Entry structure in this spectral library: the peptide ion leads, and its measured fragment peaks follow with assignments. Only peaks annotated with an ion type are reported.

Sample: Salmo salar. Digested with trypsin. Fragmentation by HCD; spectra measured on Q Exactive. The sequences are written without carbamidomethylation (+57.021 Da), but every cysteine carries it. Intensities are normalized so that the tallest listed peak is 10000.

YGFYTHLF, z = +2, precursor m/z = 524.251
110.072 (rel. int. 1443) immonium H
120.081 (rel. int. 3787) immonium F
136.076 (rel. int. 10000) immonium Y
148.076 (rel. int. 632) y1-H2O
166.086 (rel. int. 278) y1
193.097 (rel. int. 681) a2
211.119 (rel. int. 151) internal-TH-CO
221.091 (rel. int. 1104) b2
223.155 (rel. int. 359) internal-HL-CO
239.114 (rel. int. 808) internal-TH
251.150 (rel. int. 902) internal-HL
279.171 (rel. int. 229) y2
352.197 (rel. int. 547) internal-THL
368.159 (rel. int. 242) b3
384.165 (rel. int. 163) internal-YTH-H2O
385.168 (rel. int. 176) b6++
402.178 (rel. int. 489) internal-YTH
416.229 (rel. int. 737) y3
515.260 (rel. int. 234) internal-YTHL
517.277 (rel. int. 455) y4
549.247 (rel. int. 245) internal-FYTH
662.329 (rel. int. 377) y5-H2O
680.338 (rel. int. 323) y5
827.402 (rel. int. 103) y6
884.440 (rel. int. 361) y7
Confidence: very strong, 99%

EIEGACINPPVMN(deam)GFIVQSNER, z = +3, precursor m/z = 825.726
102.055 (rel. int. 1098) a1
104.053 (rel. int. 1987) immonium M
120.081 (rel. int. 5132) immonium F
133.043 (rel. int. 1445) immonium C(cam)
169.133 (rel. int. 2200) internal-PV-CO
175.119 (rel. int. 2705) y1
184.108 (rel. int. 798) internal-NP-CO
187.071 (rel. int. 1481) internal-EG
195.112 (rel. int. 880) internal-PP
197.128 (rel. int. 4688) internal-PV
212.102 (rel. int. 1355) internal-NP
215.139 (rel. int. 4941) a2
225.123 (rel. int. 2450) b2-H2O
228.135 (rel. int. 1099) internal-IN
243.134 (rel. int. 1866) b2
246.127 (rel. int. 1274) internal-CI-CO
274.121 (rel. int. 1450) internal-CI
289.096 (rel. int. 923) internal-GAC
294.181 (rel. int. 5034) internal-PPV
320.124 (rel. int. 1735) internal-N(deam)GF
325.188 (rel. int. 1423) internal-INP
354.166 (rel. int. 1008) b3-H2O
388.163 (rel. int. 2681) internal-CIN
411.188 (rel. int. 2338) b4-H2O
425.220 (rel. int. 1438) internal-PPVM
433.207 (rel. int. 773) internal-N(deam)GFI
482.221 (rel. int. 2036) b5-H2O
505.236 (rel. int. 3855) y4
540.249 (rel. int. 3091) internal-PPVMN(deam)
597.270 (rel. int. 1421) internal-PPVMN(deam)G
615.282 (rel. int. 781) y5-H2O
616.269 (rel. int. 997) y5-NH3
633.295 (rel. int. 6206) y5
660.261 (rel. int. 1534) b6
732.363 (rel. int. 10000) y6
773.350 (rel. int. 832) b7
785.880 (rel. int. 817) y14-H2O++
786.385 (rel. int. 1010) y14-NH3++
794.894 (rel. int. 8774) y14++
845.448 (rel. int. 3926) y7
887.396 (rel. int. 2194) b8
992.511 (rel. int. 1727) y8
1049.538 (rel. int. 4570) y9
1164.566 (rel. int. 4614) y10
1295.602 (rel. int. 2595) y11
Confidence: very strong, 99%